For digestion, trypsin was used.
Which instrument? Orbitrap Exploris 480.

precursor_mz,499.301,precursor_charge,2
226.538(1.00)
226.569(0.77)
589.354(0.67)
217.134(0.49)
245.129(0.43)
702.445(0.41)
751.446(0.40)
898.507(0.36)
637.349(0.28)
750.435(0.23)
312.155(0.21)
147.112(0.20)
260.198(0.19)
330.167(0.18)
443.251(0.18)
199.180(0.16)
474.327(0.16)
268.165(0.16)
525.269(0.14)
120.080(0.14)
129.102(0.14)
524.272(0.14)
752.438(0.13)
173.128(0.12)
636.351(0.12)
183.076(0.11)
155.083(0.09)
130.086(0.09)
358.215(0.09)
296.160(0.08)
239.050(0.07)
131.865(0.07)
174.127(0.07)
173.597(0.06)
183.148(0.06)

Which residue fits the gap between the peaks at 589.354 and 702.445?
The residue mass of leucine or isoleucine (L/I) is 113.084, which matches the gap of 113.091.

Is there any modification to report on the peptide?
Yes, record cyclisation to pyroglutamate on the N-terminus.

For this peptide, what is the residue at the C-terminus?
It is lysine (K).

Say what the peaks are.
129.102 y1-H2O
130.086 y1-NH3
147.112 y1
155.083 a2
183.076 b2
260.198 y2
268.165 a3
296.160 b3
312.155 int. IDT-H2O
330.167 int. IDT
443.251 int. IIDT
474.327 y4
524.272 b5
589.354 y5
702.445 y6

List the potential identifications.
{"[Gln->pyro-Glu]-QAIIDTLIK": 0.99}

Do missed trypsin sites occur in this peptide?
No missed cleavages.

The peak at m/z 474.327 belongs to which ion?
The ion y4 gives the peak at m/z 474.327; it corresponds to the last 4 residues (TLIK), charge 1+.

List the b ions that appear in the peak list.
b2, b3 and b5.